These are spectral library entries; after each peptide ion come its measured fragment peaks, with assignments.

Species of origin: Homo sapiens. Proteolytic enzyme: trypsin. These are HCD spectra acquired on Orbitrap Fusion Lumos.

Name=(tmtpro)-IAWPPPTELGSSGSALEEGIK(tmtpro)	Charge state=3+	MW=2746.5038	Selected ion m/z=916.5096
> 159.091/19 "imm(W)"
> 230.170/26
> 243.133/18 "int(EL)"
> 305.214/34 "whole tag"
> 338.211/18
> 372.739/28
> 375.202/31
> 386.737/72
> 390.303/41 "a1"
> 393.212/21 "int(PPPT)"
> 407.192/22
> 418.298/103 "b1"
> 425.202/28 "int(PPTE)"
> 435.263/22
> 450.317/20
> 451.319/503 "y1"
> 489.335/300 "b2"
> 504.245/51
> 522.255/98 "int(PPPTE)"
> 538.287/22 "int(PPTEL)"
> 564.403/113 "y2"
> 589.830/57
> 595.308/19 "int(PPTELG)"
> 598.835/34
> 621.425/319 "y3"
> 631.424/31
> 635.339/69 "int(PPPTEL)"
> 643.409/34
> 647.419/144 "a3"
> 655.377/17
> 674.351/17
> 674.412/36
> 675.414/999 "b3"
> 683.888/30
> 692.361/56
> 732.457/37 "y4-H2O"
> 750.467/187 "y4"
> 761.382/32
> 772.467/120 "b4"
> 779.393/28
> 848.415/20
> 861.499/53 "y5-H2O"
> 879.510/206 "y5"
> 905.436/18
> 989.030/22
> 992.467/34
> 992.594/143 "y6"
> 1010.478/18
> 1037.054/26 "y18²⁺"
> 1063.504/37
> 1063.631/52 "y7"
> 1067.620/21 "b7"
> 1081.516/18
> 1150.663/37 "y8"
> 1194.598/26
> 1196.662/58 "b8"
> 1207.684/57 "y9"
> 1242.653/21
> 1294.717/22 "y10"
> 1309.747/48 "b9"
> 1323.642/26
> 1366.769/22 "b10"
> 1438.769/36 "y12"
> 1452.684/18
Confidence: 0.99